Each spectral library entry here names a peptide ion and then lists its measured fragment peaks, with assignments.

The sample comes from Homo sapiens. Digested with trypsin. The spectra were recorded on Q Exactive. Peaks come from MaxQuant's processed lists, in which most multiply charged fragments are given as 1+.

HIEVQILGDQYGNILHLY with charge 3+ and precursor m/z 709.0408
146.665 31
162.924 33
173.054 59 internal-GD
182.743 35
223.154 210 a2
251.148 426 b2
286.139 61 internal-LGD
295.162 50 y2
301.112 89 internal-GDQ
304.162 90 b5++
326.173 53
364.231 54 internal-ILH
380.193 58 b3
394.245 44
417.247 62 b7++
432.222 307 y3
453.569 46
464.842 52
479.261 111 b4
496.287 80
535.298 83
565.899 61
607.316 895 b5
720.399 999 b6
829.455 256 y7
833.482 243 b7
890.514 64 b8
922.442 66
978.349 63
992.520 439 y8
1005.526 74 b9
1133.585 103 b10
1292.614 220 y11
1468.722 79
P(correct): 99%

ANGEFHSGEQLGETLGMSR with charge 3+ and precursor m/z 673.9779
141.065 54
143.117 16 internal-LG-CO
147.112 14
157.132 12
158.091 22 a2
169.059 57 b2-NH3
170.060 11
171.112 55 internal-LG
175.118 65 y1
186.086 79 b2
187.071 50 internal-GE
187.107 12
187.143 28 internal-TL-CO
199.106 13
201.122 19
213.086 16
214.155 11
215.137 16 internal-TL
223.154 16
225.097 69 b3-H2O
227.102 23
233.127 13
234.123 12
245.124 23 y2-NH3
248.165 12
251.148 23
261.124 25
262.117 82
262.148 51 y2
270.108 24 internal-GET-H2O
285.132 22 internal-FH
288.117 22 internal-GET
288.201 16
289.050 25
296.122 22
315.128 14 internal-GEQ
324.163 15 y6-NH3++
327.130 22
361.188 24
390.163 32
393.188 21 y3
399.261 19
423.234 132
429.669 15
433.184 30 y4-NH3
444.716 15
450.211 620 y4
450.275 18
465.192 21 b9++
473.706 19
477.297 16
504.292 18
520.215 34 b10-H2O++
520.709 62 b10-NH3++
522.299 175
530.231 18
532.269 77
537.276 24 y10-H2O++
539.218 35
554.245 34
563.299 297 y5
563.756 28
589.202 21
593.916 21
594.265 74
614.268 27 b12++
626.262 18
633.298 31
643.741 19
656.276 16 b6
658.276 17
664.343 425 y6
720.803 23 b14-NH3++
726.380 26
743.313 86 b7
775.378 20 y7-H2O
793.386 251 y7
824.878 26 y15++
825.397 21
832.395 84 y8-H2O
839.453 33
841.861 20
850.403 999 y8
872.352 73
912.343 31 b9-NH3
929.370 188 b9
945.472 18 y9-H2O
946.397 23
963.484 205 y9
975.484 62
986.425 27
1040.409 54 b10-NH3
1057.427 460 b10
1062.532 52
1091.551 23 y10
1153.513 26 b11-NH3
1170.521 114 b11
1364.648 30 y13
1780.766 99
1834.838 168 y17
P(correct): 99%

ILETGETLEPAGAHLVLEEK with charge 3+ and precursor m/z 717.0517
147.112 26 y1
159.076 12 internal-TG
159.091 29
173.127 12
175.118 30
177.101 22
185.127 14
185.163 16
187.070 26 internal-GE
187.143 26 internal-TL-CO
197.127 26 internal-TL-H2O
199.179 337 a2
201.123 28
205.097 52
213.086 50 internal-ET-H2O
214.154 25
215.138 69 internal-TL
217.082 20
227.174 198 b2
229.117 12
231.097 18 internal-ET
243.133 78 internal-LE
244.165 16
248.159 29
258.144 19 y2-H2O
270.108 16 internal-ETG-H2O
276.154 28 y2
277.119 15
288.118 129 internal-ETG
295.892 12
326.170 18 internal-LET-H2O
329.541 14
331.874 13
344.181 50 internal-LET
356.219 22 b3
357.188 19
358.195 22
371.156 18
383.188 19
384.889 13
389.168 14 internal-TGET
431.253 17
448.265 15
457.265 18 b4
457.478 14
466.215 13
482.186 14
500.198 20
502.251 20
503.913 14
518.281 45 y4
530.245 14
547.212 14
547.282 112
551.334 16
552.306 58
560.277 14
561.305 25
594.811 18
613.282 53
617.349 21 y5
624.343 18
646.364 55
646.846 29 y12++
648.330 16
649.324 18
675.342 63
699.327 17
703.392 19 y13++
760.350 19
788.424 85
792.422 19
818.430 19 y15++
822.401 22
846.937 47 y16++
847.458 25
876.453 51
888.482 29
897.461 28 y17++
897.970 54 y17++ 13C
946.457 51
995.550 21 y9
1006.528 20
1010.028 18 y19-NH3++
1017.536 46
1020.551 28
1045.523 25
1066.563 17
1092.535 29
1103.606 17
1131.561 79
1163.635 999 y11
1190.579 28
1274.668 152 y12-H2O
1292.671 64 y12
1405.720 25
1413.712 130
1506.812 108 y14
1904.956 43 y18-H2O
1922.963 110 y18
P(correct): 99%